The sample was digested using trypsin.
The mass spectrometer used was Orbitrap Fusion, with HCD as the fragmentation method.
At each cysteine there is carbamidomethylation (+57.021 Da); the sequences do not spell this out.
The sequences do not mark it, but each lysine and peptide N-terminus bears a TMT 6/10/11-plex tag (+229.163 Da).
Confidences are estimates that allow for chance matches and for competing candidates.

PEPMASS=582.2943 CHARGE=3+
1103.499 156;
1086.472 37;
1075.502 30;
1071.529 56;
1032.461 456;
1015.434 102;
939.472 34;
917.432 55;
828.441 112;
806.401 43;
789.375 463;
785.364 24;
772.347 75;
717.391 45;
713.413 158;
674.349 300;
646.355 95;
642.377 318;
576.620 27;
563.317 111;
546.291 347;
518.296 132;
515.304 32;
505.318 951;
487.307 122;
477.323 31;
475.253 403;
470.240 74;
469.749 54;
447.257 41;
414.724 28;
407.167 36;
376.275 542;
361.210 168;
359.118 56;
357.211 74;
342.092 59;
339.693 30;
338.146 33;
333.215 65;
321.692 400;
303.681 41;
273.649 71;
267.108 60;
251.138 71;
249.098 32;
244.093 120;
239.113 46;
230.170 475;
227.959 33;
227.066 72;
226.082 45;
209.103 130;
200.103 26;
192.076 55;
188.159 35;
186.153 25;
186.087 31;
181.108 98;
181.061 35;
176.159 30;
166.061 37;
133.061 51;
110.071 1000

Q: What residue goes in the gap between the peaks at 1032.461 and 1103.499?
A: The separation is 71.038, consistent with alanine (A) at residue mass 71.037.

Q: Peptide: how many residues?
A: A total of 11 residues.

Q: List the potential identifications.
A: MNAQDQDAHEK (prob. 99%)

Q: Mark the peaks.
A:
110.07 imm. H
181.11 internal AH-28
186.09 internal NA
200.10 internal AQ
209.10 internal AH
230.17 tag ion
239.11 internal HE-28
244.09 internal QD
249.10 internal HE-18
267.11 internal HE
321.69 y3^2+
333.22 a1
338.15 internal AHE
357.21 y4^2+
359.12 internal DQD
361.21 b1
376.28 y1
414.72 y5^2+
447.26 a2
469.75 y6-18^2+
470.24 y6-17^2+
475.25 b2
487.31 y2-18
505.32 y2
518.30 a3
546.29 b3
576.62 prec-17^3+
642.38 y3
646.36 a4
674.35 b4
713.41 y4
772.35 b5-17
789.38 b5
828.44 y5
917.43 b6
939.47 y6-17
1015.43 b7-17
1032.46 b7
1071.53 y7
1075.50 a8
1086.47 b8-17
1103.50 b8